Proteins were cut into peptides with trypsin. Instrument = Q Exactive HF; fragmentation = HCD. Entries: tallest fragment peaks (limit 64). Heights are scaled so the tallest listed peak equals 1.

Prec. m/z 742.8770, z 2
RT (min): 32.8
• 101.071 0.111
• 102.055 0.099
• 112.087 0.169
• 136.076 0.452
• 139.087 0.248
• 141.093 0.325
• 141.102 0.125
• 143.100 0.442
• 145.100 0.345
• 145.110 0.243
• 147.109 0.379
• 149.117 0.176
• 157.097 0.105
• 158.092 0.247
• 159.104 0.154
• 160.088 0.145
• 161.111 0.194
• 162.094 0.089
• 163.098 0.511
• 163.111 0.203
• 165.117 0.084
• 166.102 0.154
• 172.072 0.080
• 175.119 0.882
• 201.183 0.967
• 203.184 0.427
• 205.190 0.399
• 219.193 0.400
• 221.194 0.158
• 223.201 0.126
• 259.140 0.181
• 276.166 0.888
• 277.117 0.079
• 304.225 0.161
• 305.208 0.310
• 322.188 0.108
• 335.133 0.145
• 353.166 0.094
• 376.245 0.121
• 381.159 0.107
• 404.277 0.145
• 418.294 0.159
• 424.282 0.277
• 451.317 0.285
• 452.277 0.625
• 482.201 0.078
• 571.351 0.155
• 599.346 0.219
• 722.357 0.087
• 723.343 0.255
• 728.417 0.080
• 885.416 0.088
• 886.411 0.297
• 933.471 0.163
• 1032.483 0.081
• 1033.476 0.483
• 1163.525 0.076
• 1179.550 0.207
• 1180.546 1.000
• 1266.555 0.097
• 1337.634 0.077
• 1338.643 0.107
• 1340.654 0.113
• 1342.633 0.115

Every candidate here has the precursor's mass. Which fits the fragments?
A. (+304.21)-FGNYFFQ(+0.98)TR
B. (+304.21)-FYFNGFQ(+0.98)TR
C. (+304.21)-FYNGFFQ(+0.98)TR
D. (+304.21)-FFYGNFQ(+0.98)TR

Answer: D

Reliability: 95%
Marked peaks: y1 at 175.12; y2 at 276.17; y6 at 723.34; y7 at 886.41; y8 at 1033.48; b1 at 452.28; b2 at 599.35; b5 at 933.47; y1-NH3 at 158.09; y2-NH3 at 259.14; y6-H2O^2+ at 353.17; a1 at 424.28; a2 at 571.35; int. YGN at 335.13; int. FYGN at 482.20; imm. R-NH3 at 112.09; imm. Y at 136.08